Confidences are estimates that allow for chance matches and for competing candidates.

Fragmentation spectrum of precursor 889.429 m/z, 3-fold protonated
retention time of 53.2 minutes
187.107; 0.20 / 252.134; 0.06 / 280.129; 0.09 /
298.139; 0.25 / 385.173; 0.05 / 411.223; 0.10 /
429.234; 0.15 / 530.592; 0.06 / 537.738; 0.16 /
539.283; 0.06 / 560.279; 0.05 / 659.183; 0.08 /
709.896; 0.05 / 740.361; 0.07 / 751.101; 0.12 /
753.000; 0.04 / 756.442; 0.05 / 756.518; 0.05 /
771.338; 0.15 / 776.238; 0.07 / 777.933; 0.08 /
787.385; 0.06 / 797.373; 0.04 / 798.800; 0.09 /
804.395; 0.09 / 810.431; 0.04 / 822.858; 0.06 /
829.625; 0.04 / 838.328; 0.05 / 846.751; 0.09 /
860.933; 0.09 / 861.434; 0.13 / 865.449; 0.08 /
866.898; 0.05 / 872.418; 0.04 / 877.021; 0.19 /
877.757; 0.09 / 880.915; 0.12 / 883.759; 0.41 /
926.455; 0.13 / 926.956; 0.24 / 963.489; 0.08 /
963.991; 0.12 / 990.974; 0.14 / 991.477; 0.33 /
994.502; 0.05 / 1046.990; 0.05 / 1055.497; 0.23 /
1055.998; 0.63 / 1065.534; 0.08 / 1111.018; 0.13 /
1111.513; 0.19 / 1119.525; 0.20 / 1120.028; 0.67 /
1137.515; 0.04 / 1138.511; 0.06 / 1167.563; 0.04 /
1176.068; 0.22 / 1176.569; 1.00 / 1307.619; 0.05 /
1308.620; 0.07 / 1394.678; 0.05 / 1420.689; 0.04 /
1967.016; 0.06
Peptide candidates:
  EK(cm)LQEEMLQREEAENTLQSFR [0.75]
Fragment ions: b2-H2O 298.139; b3-H2O 411.223; b3 429.234; b4-H2O 539.283; y12++ 740.361; b6-H2O 797.373; y13++ 804.395; y14++ 860.933; y14++ iso1 861.434; y7 865.449; precursor-NH3+++ 883.759; y15++ 926.455; y15++ iso1 926.956; y16++ 990.974; y16++ iso1 991.477; y8 994.502; y17-NH3++ 1046.990; y17++ 1055.497; y9 1065.534; y18-NH3++ 1111.018; y18-NH3++ iso1 1111.513; y18++ 1119.525; y19-NH3++ 1167.563; y19++ 1176.068; y10-H2O 1176.569

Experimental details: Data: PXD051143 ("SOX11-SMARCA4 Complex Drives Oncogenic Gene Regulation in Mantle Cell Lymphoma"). This sample is of Homo sapiens origin. Enzyme: trypsin. Acquisition: HCD on Orbitrap Fusion Lumos.